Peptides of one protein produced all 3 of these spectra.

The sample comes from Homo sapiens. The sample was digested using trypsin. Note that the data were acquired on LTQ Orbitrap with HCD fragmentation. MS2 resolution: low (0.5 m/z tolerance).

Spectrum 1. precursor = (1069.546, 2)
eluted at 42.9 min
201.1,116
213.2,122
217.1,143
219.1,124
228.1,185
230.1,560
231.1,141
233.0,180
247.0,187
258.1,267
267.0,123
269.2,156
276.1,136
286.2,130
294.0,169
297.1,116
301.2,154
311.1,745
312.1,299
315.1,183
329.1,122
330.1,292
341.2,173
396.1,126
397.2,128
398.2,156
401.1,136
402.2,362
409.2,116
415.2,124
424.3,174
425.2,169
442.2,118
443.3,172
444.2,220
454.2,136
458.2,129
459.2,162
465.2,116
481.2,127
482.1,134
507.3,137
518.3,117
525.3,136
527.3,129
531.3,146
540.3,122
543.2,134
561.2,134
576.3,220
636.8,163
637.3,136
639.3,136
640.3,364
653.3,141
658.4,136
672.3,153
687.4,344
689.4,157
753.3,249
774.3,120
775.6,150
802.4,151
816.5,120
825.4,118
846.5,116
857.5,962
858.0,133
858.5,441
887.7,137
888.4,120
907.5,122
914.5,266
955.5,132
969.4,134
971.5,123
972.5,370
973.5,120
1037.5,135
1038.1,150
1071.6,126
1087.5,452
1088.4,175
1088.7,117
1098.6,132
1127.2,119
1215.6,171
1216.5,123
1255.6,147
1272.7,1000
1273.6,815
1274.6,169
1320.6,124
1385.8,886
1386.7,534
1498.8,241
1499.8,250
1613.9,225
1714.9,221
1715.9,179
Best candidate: YM[Oxidation]ITDIIGKDDGLGVENLR
Confidence: 99%
Marked peaks: 311.1 -> b2; 396.1 -> a3; 402.2 -> y3; 424.3 -> b3; 507.3 -> b4-H2O; 525.3 -> b4; 531.3 -> y4; 636.8 -> y12²⁺; 640.3 -> b5; 687.4 -> y6; 753.3 -> b6; 857.5 -> y8; 858.0 -> y16²⁺; 914.5 -> y17²⁺; 955.5 -> y9-NH3; 972.5 -> y9; 973.5 -> y9 M+1; 1087.5 -> y10; 1088.4 -> y10 M+1; 1215.6 -> y11; 1216.5 -> y11 M+1; 1255.6 -> y12-NH3; 1272.7 -> y12; 1273.6 -> y12 M+1; 1320.6 -> b12-H2O; 1385.8 -> y13; 1386.7 -> y13 M+1; 1498.8 -> y14; 1499.8 -> y14 M+1; 1613.9 -> y15; 1714.9 -> y16; 1715.9 -> y16 M+1

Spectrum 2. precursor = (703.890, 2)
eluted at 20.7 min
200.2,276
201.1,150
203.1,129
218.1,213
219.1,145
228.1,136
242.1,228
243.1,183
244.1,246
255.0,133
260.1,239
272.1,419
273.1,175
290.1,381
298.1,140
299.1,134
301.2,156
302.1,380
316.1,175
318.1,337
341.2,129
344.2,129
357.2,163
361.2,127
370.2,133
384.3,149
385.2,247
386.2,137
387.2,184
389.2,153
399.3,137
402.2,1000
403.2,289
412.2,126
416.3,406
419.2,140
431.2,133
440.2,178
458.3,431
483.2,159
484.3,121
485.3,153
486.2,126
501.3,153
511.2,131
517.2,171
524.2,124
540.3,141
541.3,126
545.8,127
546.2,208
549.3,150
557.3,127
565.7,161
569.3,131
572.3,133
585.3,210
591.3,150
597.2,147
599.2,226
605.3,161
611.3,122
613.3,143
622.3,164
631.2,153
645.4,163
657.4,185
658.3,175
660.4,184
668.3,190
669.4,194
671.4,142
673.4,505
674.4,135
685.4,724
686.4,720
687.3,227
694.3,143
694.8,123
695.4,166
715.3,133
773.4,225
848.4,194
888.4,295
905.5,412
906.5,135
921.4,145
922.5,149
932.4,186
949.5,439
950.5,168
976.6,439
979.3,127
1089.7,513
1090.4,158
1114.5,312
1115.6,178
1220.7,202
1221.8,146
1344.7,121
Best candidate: WMLAGRPHPTLK
Confidence: 99%
Marked peaks: 260.1 -> y2; 290.1 -> a2; 318.1 -> b2; 344.2 -> y3-NH3; 361.2 -> y3; 431.2 -> b3; 458.3 -> y4; 694.8 -> precursor-H2O²⁺; 715.3 -> b6; 848.4 -> y7; 905.5 -> y8; 906.5 -> y8 M+1; 932.4 -> b8-NH3; 949.5 -> b8; 950.5 -> b8 M+1; 976.6 -> y9; 1089.7 -> y10; 1220.7 -> y11; 1221.8 -> y11 M+1

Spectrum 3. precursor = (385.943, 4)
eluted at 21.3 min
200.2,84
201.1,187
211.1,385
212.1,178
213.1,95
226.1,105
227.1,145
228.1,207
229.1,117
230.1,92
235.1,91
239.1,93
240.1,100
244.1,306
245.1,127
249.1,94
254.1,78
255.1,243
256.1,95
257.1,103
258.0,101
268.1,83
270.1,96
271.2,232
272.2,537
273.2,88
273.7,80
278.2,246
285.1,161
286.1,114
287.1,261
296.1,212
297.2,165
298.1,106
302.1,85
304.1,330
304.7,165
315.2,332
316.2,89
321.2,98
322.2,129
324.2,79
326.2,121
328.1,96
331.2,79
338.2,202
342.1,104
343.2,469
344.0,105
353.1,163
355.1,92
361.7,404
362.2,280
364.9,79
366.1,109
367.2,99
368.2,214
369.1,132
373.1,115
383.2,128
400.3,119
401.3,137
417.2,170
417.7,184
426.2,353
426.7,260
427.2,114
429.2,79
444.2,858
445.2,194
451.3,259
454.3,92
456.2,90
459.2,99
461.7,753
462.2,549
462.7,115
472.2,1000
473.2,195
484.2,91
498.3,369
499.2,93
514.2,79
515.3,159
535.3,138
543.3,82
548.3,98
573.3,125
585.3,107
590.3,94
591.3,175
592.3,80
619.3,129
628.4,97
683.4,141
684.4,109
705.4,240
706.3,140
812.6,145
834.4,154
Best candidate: ARDEFAEDRIYR
Confidence: 99%
Marked peaks: 200.2 -> a2; 211.1 -> b2-NH3; 228.1 -> b2; 304.1 -> y4²⁺; 315.2 -> a3; 321.2 -> y2-NH3; 326.2 -> b3-NH3; 338.2 -> y2; 343.2 -> b3; 361.7 -> y5²⁺; 426.2 -> y6²⁺; 451.3 -> y3; 461.7 -> y7²⁺; 472.2 -> b4; 473.2 -> b4 M+1; 535.3 -> y8²⁺; 590.3 -> y4-NH3; 619.3 -> b5; 705.4 -> y5-NH3; 706.3 -> y5-NH3 M+1

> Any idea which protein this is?
Acetyl-CoA carboxylase 2 (ACACB, O00763).